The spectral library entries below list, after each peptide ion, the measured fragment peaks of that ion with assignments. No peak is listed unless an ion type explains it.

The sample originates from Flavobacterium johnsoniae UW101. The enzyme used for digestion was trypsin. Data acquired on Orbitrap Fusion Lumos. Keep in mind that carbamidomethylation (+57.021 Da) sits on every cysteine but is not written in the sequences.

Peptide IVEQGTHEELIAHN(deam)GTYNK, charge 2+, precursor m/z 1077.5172
185.164 528 a(2)
209.102 80 int AH
213.159 390 b(2)
229.117 79 int VE
240.097 109 int EQ-18
244.127 83 y(2)-17
258.107 97 int EQ
261.154 366 y(2)
267.107 94 int HE
342.200 160 b(3)
357.174 97 int VEQ
396.149 100 int HEE
424.218 234 y(3)
507.260 80 y(4)-18
509.232 138 int HEEL
525.269 79 y(4)
582.285 999 y(5)
679.296 109 y(6)-18
680.287 166 y(6)-17
697.312 954 y(6)
737.391 197 a(7)
747.376 139 b(7)-18
748.353 117 b(7)-17
763.862 161 y(13)^2+
765.386 211 b(7)
816.356 259 y(7)-18
834.369 407 y(7)
887.398 123 y(8)-18
888.381 83 y(8)-17
894.425 351 b(8)
898.412 101 y(16)-17^2+
905.404 529 y(8)
962.446 185 y(17)-18^2+
1005.466 121 b(9)-18
1018.488 296 y(9)
1023.466 659 b(9)
1068.518 124 prec-18^2+
1069.007 196 prec-17^2+
1119.535 89 b(10)-17
1131.575 154 y(10)
1136.550 526 b(10)
1243.587 113 y(11)-17
1249.633 412 b(11)
1260.610 208 y(11)
1320.668 258 b(12)
1372.642 155 y(12)-17
1389.649 215 y(12)
1457.711 97 b(13)
1458.714 108 b(13) isotope
1509.698 110 y(13)-17
1526.706 151 y(13)
1572.750 231 b(14)
1627.743 95 y(14)
Estimated confidence: confident, 99%